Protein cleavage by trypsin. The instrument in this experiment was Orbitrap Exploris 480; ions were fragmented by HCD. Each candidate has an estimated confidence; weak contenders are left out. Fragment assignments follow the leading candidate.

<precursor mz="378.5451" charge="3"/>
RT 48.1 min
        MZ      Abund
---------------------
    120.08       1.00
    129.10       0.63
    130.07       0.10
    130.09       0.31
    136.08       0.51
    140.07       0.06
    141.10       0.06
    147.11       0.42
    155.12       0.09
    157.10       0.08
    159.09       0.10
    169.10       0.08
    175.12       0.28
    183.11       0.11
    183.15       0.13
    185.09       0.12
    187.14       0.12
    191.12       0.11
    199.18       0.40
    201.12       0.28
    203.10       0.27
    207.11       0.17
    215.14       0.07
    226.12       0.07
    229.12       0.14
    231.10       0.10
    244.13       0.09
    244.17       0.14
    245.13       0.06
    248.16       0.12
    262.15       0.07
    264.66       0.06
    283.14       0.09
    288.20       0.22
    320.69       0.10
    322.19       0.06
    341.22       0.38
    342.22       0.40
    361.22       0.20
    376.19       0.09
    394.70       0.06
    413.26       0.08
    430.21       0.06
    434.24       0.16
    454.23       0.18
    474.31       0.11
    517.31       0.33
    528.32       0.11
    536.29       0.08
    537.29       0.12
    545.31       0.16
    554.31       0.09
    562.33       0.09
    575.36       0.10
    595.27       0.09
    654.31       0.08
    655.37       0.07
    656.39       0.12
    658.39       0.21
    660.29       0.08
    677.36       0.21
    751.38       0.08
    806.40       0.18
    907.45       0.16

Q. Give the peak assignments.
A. y(1) at 147.11, y(2) at 248.16, y(3) at 434.24, y(4) at 562.33, y(5) at 677.36, y(6) at 806.40, y(7) at 907.45, y(7)(2+) at 454.23, y(1)-18 at 129.10, y(1)-17 at 130.09, y(4)-17 at 545.31, y(6)-18(2+) at 394.70, a(2) at 199.18, int. DKW at 430.21, W immonium at 159.09

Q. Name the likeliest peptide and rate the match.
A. LITEDKWTK, firm, 99%